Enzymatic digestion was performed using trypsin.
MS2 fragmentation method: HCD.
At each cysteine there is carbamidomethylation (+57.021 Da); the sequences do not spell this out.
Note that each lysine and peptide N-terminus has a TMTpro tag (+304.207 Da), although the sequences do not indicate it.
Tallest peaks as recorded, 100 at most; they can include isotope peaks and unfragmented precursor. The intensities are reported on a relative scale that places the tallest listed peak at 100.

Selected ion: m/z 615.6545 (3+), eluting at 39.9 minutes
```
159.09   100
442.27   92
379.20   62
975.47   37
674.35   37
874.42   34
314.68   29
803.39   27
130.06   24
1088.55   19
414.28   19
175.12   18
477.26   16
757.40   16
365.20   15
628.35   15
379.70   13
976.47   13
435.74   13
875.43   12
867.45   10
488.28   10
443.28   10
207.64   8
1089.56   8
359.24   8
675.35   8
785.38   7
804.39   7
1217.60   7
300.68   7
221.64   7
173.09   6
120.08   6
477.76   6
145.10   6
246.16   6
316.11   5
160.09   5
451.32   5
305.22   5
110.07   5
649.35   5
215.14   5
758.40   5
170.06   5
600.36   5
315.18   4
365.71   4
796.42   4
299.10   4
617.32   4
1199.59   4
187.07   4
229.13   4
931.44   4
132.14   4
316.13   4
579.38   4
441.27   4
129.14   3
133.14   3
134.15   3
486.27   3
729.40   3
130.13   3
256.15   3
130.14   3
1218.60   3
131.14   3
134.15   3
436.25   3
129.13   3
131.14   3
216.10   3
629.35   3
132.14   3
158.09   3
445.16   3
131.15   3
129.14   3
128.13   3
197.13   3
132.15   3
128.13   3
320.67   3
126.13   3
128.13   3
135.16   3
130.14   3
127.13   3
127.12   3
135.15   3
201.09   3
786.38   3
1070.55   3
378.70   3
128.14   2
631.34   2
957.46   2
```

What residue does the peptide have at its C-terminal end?
The residue is arginine (R).

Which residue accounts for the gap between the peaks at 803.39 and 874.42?
gap=71.03; residue=alanine (A); residue mass=71.04

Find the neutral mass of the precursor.
1843.942 Da, where the mass equals 3 times (m/z − 1.00728).

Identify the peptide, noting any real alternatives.
HWELTAEGEEIAR [secure]

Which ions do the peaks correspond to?
110.07: Imm-H
126.13: tag reporter
127.12: tag reporter
127.13: tag reporter
128.13: tag reporter
128.13: tag reporter
128.13: tag reporter
128.14: tag reporter
129.13: tag reporter
129.14: tag reporter
129.14: tag reporter
130.13: tag reporter
130.14: tag reporter
130.14: tag reporter
131.14: tag reporter
131.14: tag reporter
131.15: tag reporter
132.14: tag reporter
132.14: tag reporter
132.15: tag reporter
133.14: tag reporter
134.15: tag reporter
134.15: tag reporter
135.15: tag reporter
135.16: tag reporter
145.10: int(TA-CO)
158.09: y1-NH3+
159.09: Imm-W
160.09: Imm-W isotope
173.09: int(TA)
175.12: y1+
187.07: int(EG)
197.13: int(LT-H2O)
201.09: int(AE)
215.14: int(LT)
221.64: b1++
229.13: y2-NH3+
246.16: y2+
305.22: whole tag
314.68: b2++
315.18: b2++ isotope
316.13: int(WE)
359.24: y3+
379.20: b3++
379.70: b3++ isotope
414.28: a1+
435.74: b4++
436.25: b4++ isotope
442.27: b1+
443.28: b1+ isotope
445.16: int(EGEE)
477.26: b5-H2O++
477.76: b5-H2O++ isotope
486.27: b5++
488.28: y4+
600.36: a2+
617.32: y5+
674.35: y6+
675.35: y6+ isotope
729.40: a3+
757.40: b3+
758.40: b3+ isotope
785.38: y7-H2O+
786.38: y7-H2O+ isotope
803.39: y7+
804.39: y7+ isotope
874.42: y8+
875.43: y8+ isotope
957.46: y9-H2O+
975.47: y9+
976.47: y9+ isotope
1070.55: y10-H2O+
1088.55: y10+
1089.56: y10+ isotope
1199.59: y11-H2O+
1217.60: y11+
1218.60: y11+ isotope

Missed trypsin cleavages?
No, none.

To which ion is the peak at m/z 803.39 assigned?
The peak at m/z 803.39 belongs to y7+, i.e. the last 7 residues (EGEEIAR), charge 1+.